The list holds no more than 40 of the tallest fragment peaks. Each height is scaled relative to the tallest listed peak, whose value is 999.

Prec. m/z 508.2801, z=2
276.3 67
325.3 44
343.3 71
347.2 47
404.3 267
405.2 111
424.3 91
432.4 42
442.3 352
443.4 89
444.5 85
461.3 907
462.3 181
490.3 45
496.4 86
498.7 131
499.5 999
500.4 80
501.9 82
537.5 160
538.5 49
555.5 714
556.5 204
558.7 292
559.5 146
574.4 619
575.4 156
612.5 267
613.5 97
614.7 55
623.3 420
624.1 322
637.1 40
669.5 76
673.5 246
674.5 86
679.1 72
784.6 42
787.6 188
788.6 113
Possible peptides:
1) GATLVLGGDGR 0.99
Monoisotopic mass: 1014.5458 Da
Matched intensity: 70%
Bond coverage: 6 of 10
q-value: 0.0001
Measured neutral mass: 1014.546 Da
Residues the ladder does not order: G1-L4, G10-R11
Fragment matches:
b4-H2O: 325.3
b4: 343.3
y3: 347.2
y4: 404.3
b5-H2O: 424.3
b5: 442.3
b5 M+1: 443.4
y5: 461.3
y5 M+1: 462.3
precursor-H2O^2: 499.5
b6-H2O: 537.5
b6: 555.5
b6 M+1: 556.5
y6: 574.4
y6 M+1: 575.4
b7: 612.5
b7 M+1: 613.5
b8: 669.5
y7: 673.5
y7 M+1: 674.5
b9: 784.6

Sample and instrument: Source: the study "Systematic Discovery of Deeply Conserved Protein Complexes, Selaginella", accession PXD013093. The sample originates from Selaginella moellendorffii. The sample: run type: fraction series; material: green tissue; extract: native protein extract, size exclusion chromatography; fraction: SEC fraction 26. The proteins underwent trypsin digestion. Recorded on Orbitrap Fusion Lumos. Fragment tolerance: 0.5 m/z.